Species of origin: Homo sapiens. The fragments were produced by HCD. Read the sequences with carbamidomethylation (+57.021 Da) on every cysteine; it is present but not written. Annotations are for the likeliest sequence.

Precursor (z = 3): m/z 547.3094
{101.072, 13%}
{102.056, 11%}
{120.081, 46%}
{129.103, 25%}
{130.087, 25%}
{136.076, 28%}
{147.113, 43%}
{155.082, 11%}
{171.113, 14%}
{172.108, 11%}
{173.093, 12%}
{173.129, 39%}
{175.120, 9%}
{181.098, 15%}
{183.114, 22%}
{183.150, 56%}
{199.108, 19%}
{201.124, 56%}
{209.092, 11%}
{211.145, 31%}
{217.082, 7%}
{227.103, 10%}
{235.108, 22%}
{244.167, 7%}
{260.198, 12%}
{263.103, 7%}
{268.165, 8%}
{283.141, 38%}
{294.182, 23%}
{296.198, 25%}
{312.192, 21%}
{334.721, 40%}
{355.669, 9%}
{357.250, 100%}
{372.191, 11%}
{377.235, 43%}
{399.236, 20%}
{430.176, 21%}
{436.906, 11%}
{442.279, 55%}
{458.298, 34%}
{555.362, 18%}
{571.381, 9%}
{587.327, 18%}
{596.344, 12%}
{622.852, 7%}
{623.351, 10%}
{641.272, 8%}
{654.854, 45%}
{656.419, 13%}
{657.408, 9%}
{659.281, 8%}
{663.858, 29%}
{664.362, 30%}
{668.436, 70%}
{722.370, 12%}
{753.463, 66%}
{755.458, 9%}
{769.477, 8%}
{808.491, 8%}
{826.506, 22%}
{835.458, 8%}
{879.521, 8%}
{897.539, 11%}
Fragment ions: imm. Q = 101.072 | y1-H2O = 129.103 | y1-NH3 = 130.087 | y1 = 147.113 | PG internal = 155.082 | TP-CO internal = 171.113 | a2 = 173.129 | TP-H2O internal = 181.098 | b2-H2O = 183.114 | LP-CO internal = 183.150 | TP internal = 199.108 | b2 = 201.124 | LP internal = 211.145 | y2 = 260.198 | LPG internal = 268.165 | PGQ internal = 283.141 | TPI-H2O internal = 294.182 | b3-H2O = 296.198 | TPI internal = 312.192 | y6^2 = 334.721 | y3 = 357.250 | PGQM[Oxidation] internal = 430.176 | y4 = 458.298 | y5 = 571.381 | b6 = 596.344 | y13-H2O^2 = 654.854 | y13^2 = 663.858 | y13^2 13C = 664.362 | y6 = 668.436 | y7 = 769.477 | y8-H2O = 808.491 | y8 = 826.506 | y9 = 897.539
Plausible peptides:
1. ISLPGQM[Oxidation]AGTPITPLK	99%
Mods: oxidation on M7
Elemental formula: C73H126N18O22S
Monoisotopic mass: 1638.9015 Da
Mass error: +3.0 ppm
Cleavages seen: 12 of 15
Species: Homo sapiens
Observed mass: 1638.906 Da
Residues the ladder does not order: I1-S2, P4-Q6